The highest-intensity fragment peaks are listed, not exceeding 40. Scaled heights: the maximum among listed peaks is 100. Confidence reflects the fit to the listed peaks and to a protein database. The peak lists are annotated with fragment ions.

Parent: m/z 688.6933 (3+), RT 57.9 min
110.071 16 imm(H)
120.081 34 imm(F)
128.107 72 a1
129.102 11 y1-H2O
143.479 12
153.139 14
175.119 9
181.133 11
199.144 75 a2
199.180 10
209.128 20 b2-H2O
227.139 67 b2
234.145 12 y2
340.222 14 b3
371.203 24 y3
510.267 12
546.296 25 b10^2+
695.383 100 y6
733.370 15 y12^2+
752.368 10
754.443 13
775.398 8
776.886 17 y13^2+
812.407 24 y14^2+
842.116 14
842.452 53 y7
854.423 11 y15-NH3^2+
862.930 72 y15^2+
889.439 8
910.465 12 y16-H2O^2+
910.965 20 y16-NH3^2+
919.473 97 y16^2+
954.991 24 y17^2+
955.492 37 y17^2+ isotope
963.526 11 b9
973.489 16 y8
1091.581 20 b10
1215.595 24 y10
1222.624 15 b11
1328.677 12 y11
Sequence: (+42.01)-LALTASHINQMFPNIHSK (70%)

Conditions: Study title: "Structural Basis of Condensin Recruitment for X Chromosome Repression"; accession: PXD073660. The sample originates from Caenorhabditis elegans. Conditions of this sample: treatment: BS3 cross-linking; dose: 0.5 mM BS3; extract: in-gel trypsin digest of cross-linked bands. The sample was digested using trypsin. Instrument for these spectra: Orbitrap Ascend.